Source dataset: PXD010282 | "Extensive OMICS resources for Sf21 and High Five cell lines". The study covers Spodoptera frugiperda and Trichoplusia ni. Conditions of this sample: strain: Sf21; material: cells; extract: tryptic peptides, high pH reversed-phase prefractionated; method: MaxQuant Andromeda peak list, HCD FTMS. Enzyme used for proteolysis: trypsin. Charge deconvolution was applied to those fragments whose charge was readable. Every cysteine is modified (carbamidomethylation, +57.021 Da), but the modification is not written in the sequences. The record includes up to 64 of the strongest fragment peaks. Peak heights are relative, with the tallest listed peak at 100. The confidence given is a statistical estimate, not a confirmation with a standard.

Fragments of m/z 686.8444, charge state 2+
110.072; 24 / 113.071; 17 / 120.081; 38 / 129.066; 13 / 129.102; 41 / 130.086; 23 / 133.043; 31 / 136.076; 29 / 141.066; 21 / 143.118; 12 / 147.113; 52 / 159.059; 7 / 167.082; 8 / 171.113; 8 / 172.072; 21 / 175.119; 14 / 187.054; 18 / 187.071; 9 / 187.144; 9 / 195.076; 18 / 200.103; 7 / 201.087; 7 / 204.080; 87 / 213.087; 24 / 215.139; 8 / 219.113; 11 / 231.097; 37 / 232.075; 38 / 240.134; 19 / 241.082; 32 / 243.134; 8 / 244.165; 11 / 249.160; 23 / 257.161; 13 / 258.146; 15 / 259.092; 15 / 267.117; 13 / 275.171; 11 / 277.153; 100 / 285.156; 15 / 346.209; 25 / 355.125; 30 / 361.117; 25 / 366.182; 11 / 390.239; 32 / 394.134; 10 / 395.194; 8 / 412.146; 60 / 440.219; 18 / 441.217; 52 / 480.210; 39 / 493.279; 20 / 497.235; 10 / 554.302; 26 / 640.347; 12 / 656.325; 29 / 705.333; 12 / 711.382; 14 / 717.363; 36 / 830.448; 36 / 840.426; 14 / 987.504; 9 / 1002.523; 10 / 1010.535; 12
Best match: EENGIIYLFM(ox)K
Assignment confidence: tentative
Runners-up: EENGIIYLYMK, speculative
Neutral mass: 1371.674 Da
Peak annotations (first sequence):
147.11 y1 +K
441.22 y3 +FM(ox)
554.30 y4 +L
717.36 y5 +Y
830.45 y6 +I
259.09 b2 +EE
656.33 b6
129.10 y1-H2O
130.09 y1-NH3
241.08 b2-H2O
355.13 b3-H2O
412.15 b4-H2O
231.10 a2
285.16 NGI internal
390.24 IIY internal
120.08 imm F
136.08 imm Y